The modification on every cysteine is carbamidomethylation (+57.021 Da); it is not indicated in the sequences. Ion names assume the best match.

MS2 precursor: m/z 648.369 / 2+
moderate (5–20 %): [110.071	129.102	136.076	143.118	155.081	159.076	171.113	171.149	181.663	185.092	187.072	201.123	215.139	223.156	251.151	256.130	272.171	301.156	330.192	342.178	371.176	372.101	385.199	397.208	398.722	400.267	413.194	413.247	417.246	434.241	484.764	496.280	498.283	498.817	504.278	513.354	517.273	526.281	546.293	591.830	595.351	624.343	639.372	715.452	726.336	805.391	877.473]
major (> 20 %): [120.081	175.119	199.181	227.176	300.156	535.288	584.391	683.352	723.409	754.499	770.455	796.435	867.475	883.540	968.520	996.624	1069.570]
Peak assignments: 175.119 -> y1+ +R; 417.246 -> y3+ +LE; 546.293 -> y4+ +E; 683.352 -> y5+ +H; 342.178 -> y5++; 796.435 -> y6+ +L; 398.722 -> y6++; 867.475 -> y7+ +A; 434.241 -> y7++; 968.520 -> y8+ +T; 484.764 -> y8++; 1069.570 -> y9+ +T; 535.288 -> y9++; 591.830 -> y10++ +I; 227.176 -> b2+ +LI; 526.281 -> y9-H2O++; 199.181 -> a2+; 639.372 -> parent-H2O++; 215.139 -> int(IT); 223.156 -> int(LH-CO); 251.151 -> int(LH); 110.071 -> H immonium
Proposed sequence: LITTALHELER, very high, 99%
Intensity explained: 42% | Cleavages seen: 9 of 10 | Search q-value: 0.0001 | Protein match: Steroid 3-ketoacyl-CoA thiolase (fadA5, I6XHI4) | Location: 356-366 | Taxon: Mycobacterium tuberculosis | Neutral mass: 1294.723 Da
Likely interfering peptide: DALIEGLALKPR, charge 2, m/z 648.39; its peaks: 187.072 -> b2+; 272.171 -> y2+; 300.156 -> b3+; 400.267 -> y3+; 513.354 -> y4+; 584.391 -> y5+; 754.499 -> y7+; 883.540 -> y8+; 996.624 -> y9+

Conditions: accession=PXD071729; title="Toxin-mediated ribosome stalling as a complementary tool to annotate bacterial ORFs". The sample is from Mycobacterium tuberculosis H37Rv. Proteolysis: trypsin. The mass spectrometer used for acquisition was Orbitrap Eclipse.